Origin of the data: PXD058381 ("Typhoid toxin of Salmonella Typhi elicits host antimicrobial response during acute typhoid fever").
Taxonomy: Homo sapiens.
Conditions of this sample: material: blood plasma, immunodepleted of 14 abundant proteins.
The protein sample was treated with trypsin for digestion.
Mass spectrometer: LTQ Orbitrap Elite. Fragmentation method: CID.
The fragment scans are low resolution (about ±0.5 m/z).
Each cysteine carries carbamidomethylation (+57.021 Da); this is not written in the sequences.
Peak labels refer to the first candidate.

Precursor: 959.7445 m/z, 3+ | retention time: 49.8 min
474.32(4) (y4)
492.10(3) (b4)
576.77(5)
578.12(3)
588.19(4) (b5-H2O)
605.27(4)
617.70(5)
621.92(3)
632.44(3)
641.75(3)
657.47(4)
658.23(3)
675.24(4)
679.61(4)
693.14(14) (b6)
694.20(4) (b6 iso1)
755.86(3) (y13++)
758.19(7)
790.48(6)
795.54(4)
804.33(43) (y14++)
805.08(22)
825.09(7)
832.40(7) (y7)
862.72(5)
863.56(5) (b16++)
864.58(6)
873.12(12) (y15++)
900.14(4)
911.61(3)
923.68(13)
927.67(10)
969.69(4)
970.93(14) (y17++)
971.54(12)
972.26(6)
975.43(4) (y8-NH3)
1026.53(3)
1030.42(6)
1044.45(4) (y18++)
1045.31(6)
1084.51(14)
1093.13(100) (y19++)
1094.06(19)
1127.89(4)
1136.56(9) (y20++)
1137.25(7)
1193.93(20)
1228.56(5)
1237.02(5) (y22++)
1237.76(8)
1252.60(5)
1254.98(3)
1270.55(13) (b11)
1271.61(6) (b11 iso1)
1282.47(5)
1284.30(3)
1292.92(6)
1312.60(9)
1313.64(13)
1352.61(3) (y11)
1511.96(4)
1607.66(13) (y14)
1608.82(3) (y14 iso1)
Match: [Formyl]-SCESNSPFPVHPGTAECCTKEGLER - 85%
Formula: C117H181N35O44S3 | Calculated monoisotopic mass: 2876.2164 Da | Protein match: Vitamin D-binding protein (GC, P02774) | Location: 95-119 | Precursor neutral mass: 2876.212 Da | Order not fixed by the main ion series: S1-E3, P9-V10, G13-T14, A15-E16, T19-E21, G22-R25